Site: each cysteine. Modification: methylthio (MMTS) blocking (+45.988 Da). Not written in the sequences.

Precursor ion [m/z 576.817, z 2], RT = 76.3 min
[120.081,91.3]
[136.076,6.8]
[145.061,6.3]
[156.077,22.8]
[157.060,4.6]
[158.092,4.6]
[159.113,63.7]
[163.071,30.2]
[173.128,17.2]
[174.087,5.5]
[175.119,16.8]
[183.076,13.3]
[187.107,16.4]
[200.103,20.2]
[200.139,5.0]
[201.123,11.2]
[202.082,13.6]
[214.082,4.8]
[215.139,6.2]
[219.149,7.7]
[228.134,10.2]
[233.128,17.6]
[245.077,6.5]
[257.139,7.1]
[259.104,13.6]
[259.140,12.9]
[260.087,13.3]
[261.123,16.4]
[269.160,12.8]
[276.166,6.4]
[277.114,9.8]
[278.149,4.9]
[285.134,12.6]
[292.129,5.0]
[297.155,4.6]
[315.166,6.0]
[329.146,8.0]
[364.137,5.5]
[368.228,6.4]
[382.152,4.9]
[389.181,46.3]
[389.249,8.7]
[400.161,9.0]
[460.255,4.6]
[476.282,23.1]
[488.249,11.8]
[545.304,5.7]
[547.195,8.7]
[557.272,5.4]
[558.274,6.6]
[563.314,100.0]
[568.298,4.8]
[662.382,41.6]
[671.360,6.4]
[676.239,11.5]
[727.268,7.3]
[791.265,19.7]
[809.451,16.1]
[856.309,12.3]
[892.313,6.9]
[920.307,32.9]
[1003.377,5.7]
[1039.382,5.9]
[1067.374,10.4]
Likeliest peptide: AQELETIVLH, probability 0.60
Precursor neutral mass: 1151.619 Da
Marked peaks: y1 (156.077), b2-NH3 (183.076), b2 (200.103), y2 (269.160), b3 (329.146), y3 (368.228), parent-NH3++ (568.298)

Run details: The sample was obtained from Marchantia polymorpha. Cleavage enzyme: trypsin. Mass spectrometer Orbitrap Exploris 480, fragmentation HCD.